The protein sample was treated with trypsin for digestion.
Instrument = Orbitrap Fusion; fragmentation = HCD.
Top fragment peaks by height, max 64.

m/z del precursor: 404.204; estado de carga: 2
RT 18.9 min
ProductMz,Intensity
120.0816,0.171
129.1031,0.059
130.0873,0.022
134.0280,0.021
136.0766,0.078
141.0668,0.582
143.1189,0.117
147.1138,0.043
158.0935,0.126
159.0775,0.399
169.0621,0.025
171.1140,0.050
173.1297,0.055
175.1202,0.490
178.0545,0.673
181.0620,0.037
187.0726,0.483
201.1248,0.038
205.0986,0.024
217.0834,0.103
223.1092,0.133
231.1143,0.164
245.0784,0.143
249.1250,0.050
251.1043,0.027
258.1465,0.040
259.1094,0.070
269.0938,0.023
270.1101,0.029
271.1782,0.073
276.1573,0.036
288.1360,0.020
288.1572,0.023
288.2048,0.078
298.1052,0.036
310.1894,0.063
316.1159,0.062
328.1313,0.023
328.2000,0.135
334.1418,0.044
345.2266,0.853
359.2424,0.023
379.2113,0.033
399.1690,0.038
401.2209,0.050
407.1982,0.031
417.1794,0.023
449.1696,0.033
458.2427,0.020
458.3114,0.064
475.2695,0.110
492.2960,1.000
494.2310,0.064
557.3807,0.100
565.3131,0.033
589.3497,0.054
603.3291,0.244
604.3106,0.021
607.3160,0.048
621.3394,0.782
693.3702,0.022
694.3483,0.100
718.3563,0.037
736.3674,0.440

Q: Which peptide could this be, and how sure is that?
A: ADEFGIR, probability 0.99

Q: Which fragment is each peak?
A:
120.0816: Imm-F
143.1189: GI-CO internal
158.0935: y1-NH3
159.0775: a2
169.0621: b2-H2O
171.1140: GI internal
175.1202: y1
187.0726: b2
205.0986: FG internal
217.0834: DE-CO internal
245.0784: DE internal
271.1782: y2-NH3
288.2048: y2
298.1052: b3-H2O
316.1159: b3
328.2000: y3-NH3
334.1418: EFG internal
345.2266: y3
449.1696: DEFG internal
475.2695: y4-NH3
492.2960: y4
603.3291: y5-H2O
604.3106: y5-NH3
621.3394: y5
718.3563: y6-H2O
736.3674: y6

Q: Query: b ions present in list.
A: b2 and b3.

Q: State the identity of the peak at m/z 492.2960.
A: What appears at m/z 492.2960 is y4, namely the last 4 residues (FGIR), charge 1+.

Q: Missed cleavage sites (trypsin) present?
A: Zero missed sites.

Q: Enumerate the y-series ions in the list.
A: y1, y2, y3, y4, y5 and y6.